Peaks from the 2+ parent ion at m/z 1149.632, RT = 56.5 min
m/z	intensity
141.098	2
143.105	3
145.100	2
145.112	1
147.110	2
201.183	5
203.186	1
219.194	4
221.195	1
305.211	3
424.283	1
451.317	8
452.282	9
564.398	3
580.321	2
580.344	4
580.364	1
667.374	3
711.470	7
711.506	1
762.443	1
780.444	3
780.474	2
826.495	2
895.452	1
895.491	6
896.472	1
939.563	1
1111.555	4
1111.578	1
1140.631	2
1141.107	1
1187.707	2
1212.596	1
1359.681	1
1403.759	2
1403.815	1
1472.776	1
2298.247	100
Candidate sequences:
- (itraq8)-FQSIDTDTFLDFLK(itraq8) (0.99)
Modifications: an iTRAQ 8-plex tag on the N-terminus and an iTRAQ 8-plex tag on K14 | Elemental formula: C93[13C]14H164N22[15N]2O31 | Monoisotopic mass: 2297.2405 Da | Explained intensity: 83% | Backbone bonds with an ion: 12 of 13 | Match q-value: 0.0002 | Stretches of unproven order: T6-D7
Fragment ions:
141.098	2	?
143.105	3	?
145.100	2	?
145.112	1	?
147.110	2	?
201.183	5	?
203.186	1	?
219.194	4	?
221.195	1	?
305.211	3	whole tag
424.283	1	a1
451.317	8	y1
452.282	9	b1
564.398	3	y2
580.321	2	?
580.344	4	b2
580.364	1	?
667.374	3	b3
711.470	7	y3
711.506	1	?
762.443	1	b4-H2O
780.444	3	b4
780.474	2	?
826.495	2	y4
895.452	1	?
895.491	6	b5
896.472	1	?
939.563	1	y5
1111.555	4	b7
1111.578	1	?
1140.631	2	parent-H2O²⁺
1141.107	1	parent-NH3²⁺
1187.707	2	y7
1212.596	1	b8
1359.681	1	b9
1403.759	2	y9
1403.815	1	?
1472.776	1	b10
2298.247	100	parent

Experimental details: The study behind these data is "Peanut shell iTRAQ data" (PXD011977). organism=Arachis hypogaea. Conditions of this sample: run type: fraction series; material: shell; extract: high-pH reversed-phase peptide fraction; itraq channels: mixed treatment conditions. Digested with trypsin. For these measurements the instrument was TripleTOF 5600.